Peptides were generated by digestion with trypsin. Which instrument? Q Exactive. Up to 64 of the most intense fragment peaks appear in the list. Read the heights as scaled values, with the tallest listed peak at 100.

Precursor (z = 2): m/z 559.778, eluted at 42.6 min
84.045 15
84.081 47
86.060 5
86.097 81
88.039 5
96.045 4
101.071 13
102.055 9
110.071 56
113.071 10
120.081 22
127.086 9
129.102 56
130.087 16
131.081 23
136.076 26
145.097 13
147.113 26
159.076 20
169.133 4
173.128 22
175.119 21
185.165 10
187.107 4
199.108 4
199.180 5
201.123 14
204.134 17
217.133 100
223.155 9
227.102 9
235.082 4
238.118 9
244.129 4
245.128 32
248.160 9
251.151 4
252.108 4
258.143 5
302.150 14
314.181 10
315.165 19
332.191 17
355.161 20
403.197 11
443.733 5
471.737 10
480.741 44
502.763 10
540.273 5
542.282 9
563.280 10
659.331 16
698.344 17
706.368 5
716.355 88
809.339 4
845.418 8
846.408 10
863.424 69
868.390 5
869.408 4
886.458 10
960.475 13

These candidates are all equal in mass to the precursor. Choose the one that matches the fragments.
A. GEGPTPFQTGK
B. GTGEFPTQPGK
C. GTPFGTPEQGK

The answer is C.

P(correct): 99%
Annotation: 147.113 -> y1 | 204.134 -> y2 | 332.191 -> y3 | 659.331 -> y6 | 716.355 -> y7 | 863.424 -> y8 | 960.475 -> y9 | 480.741 -> y9^2 | 159.076 -> b2 | 403.197 -> b4 | 129.102 -> y1-H2O | 130.087 -> y1-NH3 | 187.107 -> y2-NH3 | 314.181 -> y3-H2O | 315.165 -> y3-NH3 | 540.273 -> y5-H2O | 698.344 -> y7-H2O | 845.418 -> y8-H2O | 471.737 -> y9-H2O^2 | 238.118 -> b3-H2O | 131.081 -> a2 | 302.150 -> PFG internal | 355.161 -> PEQ internal | 84.045 -> imm. E-H2O | 84.081 -> imm. K-NH3 | 101.071 -> imm. Q | 102.055 -> imm. E | 120.081 -> imm. F